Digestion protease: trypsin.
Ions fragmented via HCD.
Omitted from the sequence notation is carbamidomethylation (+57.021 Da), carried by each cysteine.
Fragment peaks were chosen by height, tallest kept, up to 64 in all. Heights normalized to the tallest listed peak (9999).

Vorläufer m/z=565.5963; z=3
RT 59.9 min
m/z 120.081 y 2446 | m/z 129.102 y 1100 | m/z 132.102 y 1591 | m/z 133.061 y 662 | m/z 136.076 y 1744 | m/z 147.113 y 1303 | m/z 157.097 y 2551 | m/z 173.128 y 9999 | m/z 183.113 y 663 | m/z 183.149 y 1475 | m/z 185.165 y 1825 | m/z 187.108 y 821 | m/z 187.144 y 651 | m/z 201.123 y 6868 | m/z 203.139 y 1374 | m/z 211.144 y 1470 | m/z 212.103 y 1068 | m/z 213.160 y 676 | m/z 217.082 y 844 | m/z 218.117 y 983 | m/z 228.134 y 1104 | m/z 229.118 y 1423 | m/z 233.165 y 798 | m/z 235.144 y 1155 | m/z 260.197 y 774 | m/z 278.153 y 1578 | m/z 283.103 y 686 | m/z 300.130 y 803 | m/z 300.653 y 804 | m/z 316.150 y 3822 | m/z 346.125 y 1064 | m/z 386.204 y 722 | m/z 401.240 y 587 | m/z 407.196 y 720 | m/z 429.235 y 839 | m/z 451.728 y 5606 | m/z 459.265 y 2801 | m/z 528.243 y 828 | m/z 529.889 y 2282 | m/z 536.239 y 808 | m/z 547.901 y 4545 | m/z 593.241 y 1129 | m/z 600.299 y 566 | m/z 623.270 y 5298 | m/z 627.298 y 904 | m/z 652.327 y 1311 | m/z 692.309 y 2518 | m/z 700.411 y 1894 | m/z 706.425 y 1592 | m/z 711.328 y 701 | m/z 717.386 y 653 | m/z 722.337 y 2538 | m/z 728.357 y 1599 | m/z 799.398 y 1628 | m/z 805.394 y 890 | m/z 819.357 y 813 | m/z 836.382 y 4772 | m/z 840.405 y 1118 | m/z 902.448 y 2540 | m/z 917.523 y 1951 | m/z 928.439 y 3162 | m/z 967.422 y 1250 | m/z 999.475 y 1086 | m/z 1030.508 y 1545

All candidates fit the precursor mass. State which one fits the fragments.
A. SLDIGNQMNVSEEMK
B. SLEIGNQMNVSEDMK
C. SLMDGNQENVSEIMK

A fits best. Matching b and y ions: 13 for A, 3 for B and 3 for C.

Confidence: 99%
Annotated peaks: y1-H2O at 129.102 | y1 at 147.113 | a2 at 173.128 | b2-H2O at 183.113 | b2 at 201.123 | y2 at 278.153 | GNQ internal at 300.130 | b3 at 316.150 | SEE internal at 346.125 | a4 at 401.240 | y3 at 407.196 | b4 at 429.235 | y4 at 536.239 | b6 at 600.299 | y5 at 623.270 | b7-NH3 at 711.328 | y6 at 722.337 | b7 at 728.357 | y7-NH3 at 819.357 | y7 at 836.382 | y8 at 967.422